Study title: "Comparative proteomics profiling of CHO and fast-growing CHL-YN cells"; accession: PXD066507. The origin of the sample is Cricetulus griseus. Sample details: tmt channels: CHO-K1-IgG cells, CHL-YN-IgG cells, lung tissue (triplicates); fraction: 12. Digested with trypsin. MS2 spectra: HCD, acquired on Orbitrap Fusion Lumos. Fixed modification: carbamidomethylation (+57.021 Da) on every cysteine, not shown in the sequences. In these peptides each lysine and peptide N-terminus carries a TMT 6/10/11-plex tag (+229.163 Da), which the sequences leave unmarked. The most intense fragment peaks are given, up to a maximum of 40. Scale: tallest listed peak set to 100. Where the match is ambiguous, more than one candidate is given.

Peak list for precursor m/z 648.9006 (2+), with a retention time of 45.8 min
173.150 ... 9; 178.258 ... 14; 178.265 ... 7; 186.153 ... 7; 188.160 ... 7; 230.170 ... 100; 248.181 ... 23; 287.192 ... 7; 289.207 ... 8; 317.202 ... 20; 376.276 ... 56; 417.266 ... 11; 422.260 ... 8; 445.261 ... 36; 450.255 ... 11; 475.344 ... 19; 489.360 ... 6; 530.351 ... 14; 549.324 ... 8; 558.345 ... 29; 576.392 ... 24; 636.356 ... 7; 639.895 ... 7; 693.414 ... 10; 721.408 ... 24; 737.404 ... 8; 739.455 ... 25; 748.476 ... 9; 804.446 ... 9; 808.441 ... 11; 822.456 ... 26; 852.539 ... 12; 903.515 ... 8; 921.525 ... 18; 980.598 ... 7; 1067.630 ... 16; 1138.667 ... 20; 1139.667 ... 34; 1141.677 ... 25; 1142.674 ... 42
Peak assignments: y1 +K = 376.28, y2 +I = 489.36, y5 +STA = 748.48, b1 +G = 287.19, b2 +Y = 450.26, b3 +V = 549.32, b4 +S = 636.36, b5 +T = 737.40, b6 +A = 808.44, b7 +I = 921.53, b7-H2O = 903.52, a2 = 422.26, precursor-H2O(2+) = 639.90, whole tag = 230.17
Plausible peptides: {"GYVSTAIK": "fairly high"}
Modifications: only the fixed ones
Formula: C54[13C]8H103N11[15N]2O16
Theoretical neutral mass: 1295.7855 Da
Precursor error: +0.9 ppm
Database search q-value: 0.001
Measured neutral mass: 1295.787 Da
Residues whose order the peaks leave open: none
Apparently also in the isolation window: SQLYTVK (2+, m/z 648.90): b2 = 445.26, y2 = 475.34, b3 = 558.35, y3 = 576.39, b4 = 721.41, y4 = 739.46, b5 = 822.46, y5 = 852.54, y6 = 980.60